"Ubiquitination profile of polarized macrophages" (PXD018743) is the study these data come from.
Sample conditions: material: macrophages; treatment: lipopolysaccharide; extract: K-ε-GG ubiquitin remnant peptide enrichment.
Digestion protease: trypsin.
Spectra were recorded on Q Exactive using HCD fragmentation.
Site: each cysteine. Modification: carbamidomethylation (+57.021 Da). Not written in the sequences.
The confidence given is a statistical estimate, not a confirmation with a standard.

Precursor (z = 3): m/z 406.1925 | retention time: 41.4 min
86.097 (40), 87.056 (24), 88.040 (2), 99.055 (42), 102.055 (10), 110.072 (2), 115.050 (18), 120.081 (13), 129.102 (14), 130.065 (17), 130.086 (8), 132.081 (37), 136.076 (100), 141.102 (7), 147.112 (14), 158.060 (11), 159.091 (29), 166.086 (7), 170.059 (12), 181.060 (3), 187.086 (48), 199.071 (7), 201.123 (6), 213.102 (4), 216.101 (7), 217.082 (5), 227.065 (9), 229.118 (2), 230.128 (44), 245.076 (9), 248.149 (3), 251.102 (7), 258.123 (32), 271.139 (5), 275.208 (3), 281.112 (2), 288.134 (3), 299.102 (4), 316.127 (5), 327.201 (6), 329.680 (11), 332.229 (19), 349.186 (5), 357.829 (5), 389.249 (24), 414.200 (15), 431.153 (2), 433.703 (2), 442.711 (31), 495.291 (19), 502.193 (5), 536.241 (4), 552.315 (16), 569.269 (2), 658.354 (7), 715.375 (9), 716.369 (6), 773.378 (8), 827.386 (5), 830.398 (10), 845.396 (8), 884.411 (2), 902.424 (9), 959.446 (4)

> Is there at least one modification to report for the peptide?
Yes, the peptide carries a diglycine remnant of ubiquitin on K7.

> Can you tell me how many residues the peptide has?
It has 8 residues.

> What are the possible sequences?
AWEDYYK(+114.04)K
Certainty: 0.98

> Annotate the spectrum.
Imm-Y at 136.076, a2 at 230.128, b2 at 258.123, Imm-W at 159.091, y2 at 389.249, y3 at 552.315, y1 at 147.112, y1-18 at 129.102, Imm-E at 102.055, y5 at 830.398, y4 at 715.375, y1-17 at 130.086, b4 at 502.193, y6 at 959.446, Imm-D at 88.040, int YYK(+114.04) at 569.269, int WED at 431.153

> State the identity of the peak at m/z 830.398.
You are looking at y5 at m/z 830.398, which corresponds to the last 5 residues (DYYKK), charge 1+.

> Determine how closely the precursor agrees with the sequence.
With a calculated m/z of 406.1926, the error comes to -0.3 ppm.

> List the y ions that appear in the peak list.
y1, y2, y3, y4, y5 and y6.